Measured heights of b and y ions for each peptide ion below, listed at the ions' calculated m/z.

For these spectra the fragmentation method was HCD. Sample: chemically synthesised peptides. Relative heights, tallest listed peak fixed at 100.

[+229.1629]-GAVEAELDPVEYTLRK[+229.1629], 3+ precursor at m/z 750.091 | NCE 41
(287.192, 11)[b1] (323.234, 2)[y3++] (358.229, 22)[b2] (376.276, 20)[y1] (455.290, 19)[y5++] (457.297, 17)[b3] (519.811, 1)[y6++] (586.340, 35)[b4] (617.871, 100)[y8++] (657.377, 19)[b5]
(675.385, 2)[y9++] (731.927, 3)[y10++] (746.509, 3)[y4] (786.419, 34)[b6] (831.967, 2)[y12++] (896.488, 2)[y13++] (899.504, 8)[b7] (909.572, 8)[y5] (946.022, 8)[y14++] (1014.531, 55)[b8]
(1038.615, 7)[y6] (1137.683, 3)[y7] (1234.736, 27)[y8] (1349.763, 4)[y9] (1462.847, 2)[y10] (1662.926, 2)[y12]

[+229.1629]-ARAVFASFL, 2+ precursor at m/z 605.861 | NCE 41
(132.102, 42)[y1] (279.170, 61)[y2] (301.207, 56)[b1] (314.211, 36)[b4++] (387.745, 92)[b5++] (423.263, 83)[b6++] (457.308, 28)[b2] (466.779, 100)[b7++] (528.346, 22)[b3] (540.314, 11)[b8++]
(627.414, 33)[b4] (774.482, 78)[b5] (845.519, 61)[b6] (932.552, 97)[b7]

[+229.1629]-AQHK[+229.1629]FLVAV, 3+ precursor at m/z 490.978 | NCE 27
(118.086, 12)[y1] (189.123, 32)[y2] (283.666, 12)[b3++] (288.192, 8)[y3] (429.266, 8)[b2] (462.295, 60)[b4++] (521.834, 4)[y7++] (535.829, 48)[b5++] (592.371, 100)[b6++] (641.905, 72)[b7++]
(677.424, 32)[b8++]

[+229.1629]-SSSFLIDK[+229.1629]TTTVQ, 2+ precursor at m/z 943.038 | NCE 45
(147.076, 27)[y1] (246.145, 9)[y2] (317.202, 75)[b1] (404.234, 56)[b2] (491.266, 100)[b3] (638.335, 91)[b4] (668.897, 5)[b8++] (697.908, 2)[y10++] (719.421, 2)[b9++] (751.419, 55)[b5]
(864.503, 14)[b6] (906.546, 3)[y6] (979.530, 30)[b7] (1021.573, 3)[y7] (1134.657, 1)[y8]

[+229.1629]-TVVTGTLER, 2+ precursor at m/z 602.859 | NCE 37
(175.119, 100)[y1] (304.162, 7)[y2] (331.218, 44)[b1] (417.246, 5)[y3] (430.286, 55)[b2] (518.293, 4)[y4] (529.355, 56)[b3] (575.315, 17)[y5] (630.402, 29)[b4] (676.362, 30)[y6]
(687.424, 45)[b5] (775.431, 38)[y7] (788.472, 73)[b6] (874.499, 46)[y8] (901.556, 21)[b7] (1030.598, 32)[b8]

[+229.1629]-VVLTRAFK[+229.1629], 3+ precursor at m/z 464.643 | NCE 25
(262.176, 17)[y2++] (297.694, 5)[y3++] (329.239, 28)[b1] (375.745, 6)[y4++] (376.276, 71)[y1] (399.774, 92)[b5++] (426.269, 7)[y5++] (428.307, 41)[b2] (435.292, 16)[b6++] (482.811, 13)[y6++]
(508.826, 19)[b7++] (523.344, 72)[y2] (532.345, 76)[y7++] (541.391, 62)[b3] (594.381, 100)[y3] (642.439, 21)[b4]

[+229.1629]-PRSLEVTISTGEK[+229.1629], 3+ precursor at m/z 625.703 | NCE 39
(242.166, 5)[b2++] (285.682, 3)[b3++] (332.197, 3)[y4++] (342.224, 5)[b4++] (376.276, 79)[y1] (406.745, 69)[b5++] (456.279, 34)[b6++] (482.779, 3)[y7++] (505.318, 23)[y2] (506.803, 100)[b7++]
(562.340, 94)[y3] (563.345, 39)[b8++] (570.356, 2)[b3] (606.861, 15)[b9++] (663.387, 55)[y4] (750.419, 95)[y5] (812.483, 31)[b5] (863.504, 16)[y6] (911.551, 13)[b6] (964.551, 11)[y7]
(1012.599, 24)[b7]

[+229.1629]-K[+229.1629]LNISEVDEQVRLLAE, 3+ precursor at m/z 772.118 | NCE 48
(148.060, 13)[y1] (219.098, 11)[y2] (294.218, 35)[b1++] (350.760, 26)[b2++] (407.781, 100)[b3++] (464.323, 19)[b4++] (507.839, 28)[b5++] (572.361, 43)[b6++] (587.428, 25)[b1] (601.367, 11)[y5]
(621.895, 12)[b7++] (679.408, 55)[b8++] (700.435, 6)[y6] (743.930, 13)[b9++] (814.555, 18)[b3] (828.494, 19)[y7] (927.639, 4)[b4] (957.536, 31)[y8] (1072.563, 9)[y9] (1143.714, 4)[b6]
(1171.632, 8)[y10] (1387.706, 7)[y12]

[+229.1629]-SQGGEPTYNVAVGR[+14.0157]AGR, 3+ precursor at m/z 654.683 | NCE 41
(175.119, 13)[y1] (232.140, 5)[y2] (265.662, 2)[y5++] (303.178, 8)[y3] (315.196, 2)[y6++] (317.202, 14)[b1] (350.714, 3)[y7++] (400.248, 4)[y8++] (445.261, 10)[b2] (457.270, 5)[y9++]
(502.282, 10)[b3] (530.316, 5)[y5] (538.802, 5)[y10++] (559.304, 24)[b4] (589.325, 1)[y11++] (637.852, 30)[y12++] (688.346, 100)[b5] (700.421, 9)[y7] (730.884, 2)[y14++] (759.395, 6)[y15++]
(785.399, 3)[b6] (799.490, 3)[y8] (823.424, 4)[y16++] (886.447, 26)[b7] (894.466, 5)[b16++] (913.533, 4)[y9] (1049.510, 5)[b8] (1076.596, 2)[y10] (1163.553, 7)[b9] (1262.621, 1)[b10]
(1274.696, 2)[y12]

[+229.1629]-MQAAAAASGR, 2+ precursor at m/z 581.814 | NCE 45
(175.119, 98)[y1] (232.140, 20)[y2] (319.172, 18)[y3] (361.211, 70)[b1] (390.210, 19)[y4] (489.269, 70)[b2] (560.306, 85)[b3] (603.321, 33)[y7] (631.344, 100)[b4] (674.358, 37)[y8]
(702.381, 99)[b5] (773.418, 46)[b6] (802.417, 33)[y9] (844.455, 13)[b7] (931.487, 3)[b8]

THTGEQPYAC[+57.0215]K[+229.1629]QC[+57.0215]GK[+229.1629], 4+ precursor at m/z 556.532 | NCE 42
(239.114, 77)[b2] (263.616, 3)[b5++] (297.168, 2)[y3++] (327.646, 8)[b6++] (340.162, 21)[b3] (376.172, 6)[b7++] (376.276, 13)[y1] (397.183, 10)[b4] (433.297, 54)[y2] (526.226, 34)[b5]
(539.826, 28)[y5++] (593.328, 37)[y3] (619.841, 61)[y6++] (654.284, 94)[b6] (655.360, 100)[y7++] (721.386, 20)[y4] (736.891, 19)[y8++] (785.418, 20)[y9++] (914.400, 6)[b8]

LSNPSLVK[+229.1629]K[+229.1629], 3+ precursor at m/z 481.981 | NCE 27
(201.123, 5)[b2] (315.166, 4)[b3] (367.270, 10)[y2++] (376.276, 9)[y1] (416.805, 18)[y3++] (473.347, 10)[y4++] (516.863, 12)[y5++] (565.389, 100)[y6++] (622.411, 15)[y7++] (665.927, 14)[y8++]

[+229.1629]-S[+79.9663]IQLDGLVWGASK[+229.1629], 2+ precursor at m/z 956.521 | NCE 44
(376.276, 100)[y1] (397.169, 75)[b1] (463.308, 90)[y2] (510.253, 7)[b2] (534.345, 42)[y3] (591.366, 96)[y4] (638.311, 21)[b3] (777.446, 78)[y5] (866.422, 3)[b5] (876.514, 24)[y6]
(923.444, 5)[b6] (989.598, 3)[y7] (1036.528, 3)[b7] (1046.620, 19)[y8] (1274.731, 3)[y10]

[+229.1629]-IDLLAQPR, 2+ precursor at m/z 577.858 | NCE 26
(175.119, 10)[y1] (272.172, 19)[y2] (343.254, 35)[b1] (400.230, 5)[y3] (458.281, 100)[b2] (471.267, 10)[y4] (571.365, 17)[b3] (584.352, 10)[y5] (684.449, 24)[b4] (697.436, 100)[y6]
(755.486, 27)[b5] (812.462, 43)[y7] (883.545, 71)[b6] (980.598, 4)[b7]